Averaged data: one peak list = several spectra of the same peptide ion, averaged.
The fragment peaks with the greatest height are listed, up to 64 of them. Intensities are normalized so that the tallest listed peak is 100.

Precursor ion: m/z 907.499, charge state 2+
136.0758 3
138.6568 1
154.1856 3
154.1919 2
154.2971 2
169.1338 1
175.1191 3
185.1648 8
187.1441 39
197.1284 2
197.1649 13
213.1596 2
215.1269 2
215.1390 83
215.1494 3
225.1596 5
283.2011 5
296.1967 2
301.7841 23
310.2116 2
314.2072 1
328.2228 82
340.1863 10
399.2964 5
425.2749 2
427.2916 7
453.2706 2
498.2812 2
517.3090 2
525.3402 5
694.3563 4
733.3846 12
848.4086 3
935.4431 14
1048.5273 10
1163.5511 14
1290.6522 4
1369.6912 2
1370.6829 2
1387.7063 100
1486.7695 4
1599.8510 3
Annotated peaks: y1 = 175.12 | y4 = 517.31 | y6 = 733.38 | y7 = 848.41 | y8 = 935.44 | y9 = 1048.53 | y10 = 1163.55 | y11 = 1290.65 | y12 = 1387.71 | y12^2 = 694.36 | y13 = 1486.77 | y14 = 1599.85 | b2 = 215.14 | b3 = 328.22 | b4 = 427.29 | y12-H2O = 1369.69 | y12-NH3 = 1370.68 | b2-H2O = 197.13 | b3-H2O = 310.21 | a2 = 187.14 | a4 = 399.30 | internal LV-CO = 185.16 | internal PI[+14.0157]-CO = 197.16 | internal LV = 213.16 | internal PI[+14.0157] = 225.16 | internal PI[+14.0157]D = 340.19 | internal PI[+14.0157]DI = 453.27
Top candidate: TILVPI[+14.0157]DISDSELTQR [secure]
Calculated mass: 1812.9833 Da
Explained intensity: 89%
Backbone bonds with an ion: 11 of 15
Source protein: Universal stress protein F (uspF, P37903)
Protein positions: 4-19
Species: Escherichia coli

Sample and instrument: Biological source: Escherichia coli. Fragmentation was done with HCD.